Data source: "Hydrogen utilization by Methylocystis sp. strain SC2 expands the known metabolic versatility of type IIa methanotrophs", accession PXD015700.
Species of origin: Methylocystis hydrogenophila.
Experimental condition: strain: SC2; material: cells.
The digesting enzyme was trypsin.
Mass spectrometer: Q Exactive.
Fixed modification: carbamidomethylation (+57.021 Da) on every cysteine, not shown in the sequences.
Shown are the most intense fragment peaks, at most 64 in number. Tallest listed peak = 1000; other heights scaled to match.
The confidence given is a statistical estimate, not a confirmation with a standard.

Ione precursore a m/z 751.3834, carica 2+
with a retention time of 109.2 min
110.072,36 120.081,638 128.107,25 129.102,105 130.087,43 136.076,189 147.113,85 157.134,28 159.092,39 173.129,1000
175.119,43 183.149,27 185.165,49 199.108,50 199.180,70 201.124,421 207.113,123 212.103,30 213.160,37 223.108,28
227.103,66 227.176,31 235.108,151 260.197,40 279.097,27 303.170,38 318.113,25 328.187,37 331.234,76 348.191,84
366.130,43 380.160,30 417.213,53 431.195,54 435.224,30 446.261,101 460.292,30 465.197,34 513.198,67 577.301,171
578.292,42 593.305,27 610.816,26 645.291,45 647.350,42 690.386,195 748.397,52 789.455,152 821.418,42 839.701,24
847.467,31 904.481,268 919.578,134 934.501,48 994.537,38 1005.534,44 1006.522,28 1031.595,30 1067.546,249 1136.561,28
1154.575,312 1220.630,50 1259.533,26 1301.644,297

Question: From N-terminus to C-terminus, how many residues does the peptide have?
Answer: A total of 13 residues.

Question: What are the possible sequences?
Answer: SIFSYDVIMDAIK (0.99)

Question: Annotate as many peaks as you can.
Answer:
immonium F	120.081
y1-18	129.102
y1-17	130.087
immonium Y	136.076
y1	147.113
a2	173.129
int. VI-28	185.165
b2	201.124
int. FS-28	207.113
int. VI	213.160
int. FS	235.108
y2	260.197
int. YD	279.097
int. MDA	318.113
int. DVI	328.187
y3	331.234
b3	348.191
int. SYD	366.130
b4-18	417.213
int. IMDA	431.195
b4	435.224
y4	446.261
int. SYDV	465.197
int. FSYD	513.198
y5	577.301
y6	690.386
y7	789.455
y8	904.481
y9	1067.546
y10-18	1136.561
y10	1154.575
y11	1301.644

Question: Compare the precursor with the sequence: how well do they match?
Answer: Computed m/z 751.3840, giving -0.8 ppm error.

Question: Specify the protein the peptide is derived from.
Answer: 4-(hydroxymethyl)-2-furancarboxaldehyde-phosphate synthase (F7D13_12615, A0ABX6EK12, Methylocystis rosea), residues 297 to 309 (other genes whose proteins hold it: 1).

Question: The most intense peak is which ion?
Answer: What appears at m/z 173.129 is a2, namely the first 2 residues (SI), charge 1+, minus CO.

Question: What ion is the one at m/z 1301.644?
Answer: The peak at m/z 1301.644 is assigned to y11, which represents the last 11 residues (FSYDVIMDAIK), charge 1+.